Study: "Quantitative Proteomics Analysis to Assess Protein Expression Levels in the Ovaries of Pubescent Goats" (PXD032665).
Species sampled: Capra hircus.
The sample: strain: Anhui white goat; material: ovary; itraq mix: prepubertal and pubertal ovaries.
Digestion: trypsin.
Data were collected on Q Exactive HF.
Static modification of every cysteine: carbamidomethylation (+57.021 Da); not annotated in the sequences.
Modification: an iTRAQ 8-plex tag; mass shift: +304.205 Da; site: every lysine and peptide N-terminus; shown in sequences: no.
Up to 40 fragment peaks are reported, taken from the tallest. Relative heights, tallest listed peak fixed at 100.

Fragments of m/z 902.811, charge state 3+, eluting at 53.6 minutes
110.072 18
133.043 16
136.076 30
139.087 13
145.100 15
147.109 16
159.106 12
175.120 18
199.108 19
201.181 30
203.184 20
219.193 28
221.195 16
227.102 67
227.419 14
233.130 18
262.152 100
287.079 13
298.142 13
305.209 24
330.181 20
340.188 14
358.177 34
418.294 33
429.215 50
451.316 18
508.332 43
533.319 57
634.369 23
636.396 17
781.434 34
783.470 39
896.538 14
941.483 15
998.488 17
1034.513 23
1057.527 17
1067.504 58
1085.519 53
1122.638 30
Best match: LDTFCGSPPYAAPELFQGK, probable
Mods: only the fixed ones
Matched intensity: 63%
Bonds covered: 12 of 18
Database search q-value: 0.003
Neutral mass: 2705.411 Da
Order taken from the database: C5-G6, P8-A12, P13-E14
Explained peaks:
227.102	PE internal
1067.504	b7-H2O
533.319	b2
1085.519	b7
429.215	PPYA internal
508.332	y2
783.470	y4
781.434	b4
358.177	PPY internal
418.294	b1
1122.638	y7
136.076	immonium Y
305.209	intact tag
634.369	b3
199.108	PE-CO internal
451.316	y1
1057.527	a7
636.396	y3
998.488	b6
133.043	immonium C(cam)
896.538	y5